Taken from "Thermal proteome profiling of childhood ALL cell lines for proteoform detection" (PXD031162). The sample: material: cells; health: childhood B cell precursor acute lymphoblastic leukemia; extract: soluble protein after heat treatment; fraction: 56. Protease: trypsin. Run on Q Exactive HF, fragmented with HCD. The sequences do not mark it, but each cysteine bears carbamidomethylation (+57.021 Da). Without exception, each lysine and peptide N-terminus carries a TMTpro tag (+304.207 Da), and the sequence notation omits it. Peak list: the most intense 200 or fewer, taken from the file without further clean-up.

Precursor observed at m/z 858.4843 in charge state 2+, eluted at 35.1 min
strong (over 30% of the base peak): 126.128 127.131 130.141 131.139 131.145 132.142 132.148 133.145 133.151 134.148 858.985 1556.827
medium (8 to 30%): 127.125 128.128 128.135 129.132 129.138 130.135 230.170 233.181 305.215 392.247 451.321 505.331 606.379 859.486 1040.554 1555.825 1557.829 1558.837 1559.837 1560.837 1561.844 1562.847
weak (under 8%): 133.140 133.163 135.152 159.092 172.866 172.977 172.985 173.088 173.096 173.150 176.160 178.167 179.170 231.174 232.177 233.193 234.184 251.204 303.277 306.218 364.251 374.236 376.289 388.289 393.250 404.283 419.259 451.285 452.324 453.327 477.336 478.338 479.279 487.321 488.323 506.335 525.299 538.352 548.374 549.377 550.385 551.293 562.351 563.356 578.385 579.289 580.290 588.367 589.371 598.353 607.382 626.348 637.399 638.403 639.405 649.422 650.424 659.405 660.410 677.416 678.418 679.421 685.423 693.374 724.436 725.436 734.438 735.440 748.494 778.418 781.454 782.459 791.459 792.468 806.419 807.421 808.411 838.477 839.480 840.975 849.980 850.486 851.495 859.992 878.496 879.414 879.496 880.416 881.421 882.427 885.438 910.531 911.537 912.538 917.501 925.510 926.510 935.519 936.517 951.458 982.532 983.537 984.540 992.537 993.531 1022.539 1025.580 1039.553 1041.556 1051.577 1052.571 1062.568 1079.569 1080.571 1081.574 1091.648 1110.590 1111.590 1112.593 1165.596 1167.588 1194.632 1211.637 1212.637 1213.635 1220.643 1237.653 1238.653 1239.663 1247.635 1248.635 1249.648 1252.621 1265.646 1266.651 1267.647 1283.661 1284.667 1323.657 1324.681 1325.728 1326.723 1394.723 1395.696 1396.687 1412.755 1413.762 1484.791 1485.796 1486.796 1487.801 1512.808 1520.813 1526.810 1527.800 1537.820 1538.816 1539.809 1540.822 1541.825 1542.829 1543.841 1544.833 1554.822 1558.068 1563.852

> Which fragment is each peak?
451.321: y1 +K, 637.399: y2 +W, 724.436: y3 +S, 781.454: y4 +G, 838.477: y5 +G, 925.510: y6 +S, 982.532: y7 +G, 1039.553: y8 +G, 1110.590: y9 +A, 1211.637: y10 +T, 392.247: b1 +S, 505.331: b2 +L, 606.379: b3 +T, 677.416: b4 +A, 734.438: b5 +G, 791.459: b6 +G, 878.496: b7 +S, 935.519: b8 +G, 992.537: b9 +G, 1079.569: b10 +S, 1265.646: b11 +W, 487.321: b2-H2O, 588.367: b3-H2O, 659.405: b4-H2O, 917.501: b8-H2O, 1247.635: b11-H2O, 364.251: a1, 477.336: a2, 578.385: a3, 649.422: a4, 1051.577: a10, 1237.653: a11, 159.092: imm W, 305.215: whole tag, 126.128: reporter, 127.125: reporter, 127.131: reporter, 128.128: reporter, 128.135: reporter, 129.132: reporter, 129.138: reporter, 130.135: reporter, 130.141: reporter, 131.139: reporter, 131.145: reporter, 132.142: reporter, 132.148: reporter, 133.140: reporter, 133.145: reporter, 133.151: reporter, 134.148: reporter, 135.152: reporter, 306.218: whole tag+i, 393.250: b1+i, 452.324: y1+i, 453.327: y1+2i, 478.338: a2+i, 488.323: b2-H2O+i, 506.335: b2+i, 589.371: b3-H2O+i, 607.382: b3+i, 638.403: y2+i, 639.405: y2+2i, 650.424: a4+i, 660.410: b4-H2O+i, 678.418: b4+i, 679.421: b4+2i, 725.436: y3+i, 735.440: b5+i, 792.468: b6+i, 936.517: b8+i, 1052.571: a10+i, 1248.635: b11-H2O+i, 1249.648: b11-H2O+2i

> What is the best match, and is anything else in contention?
SLTAGGSGGSWK (confident)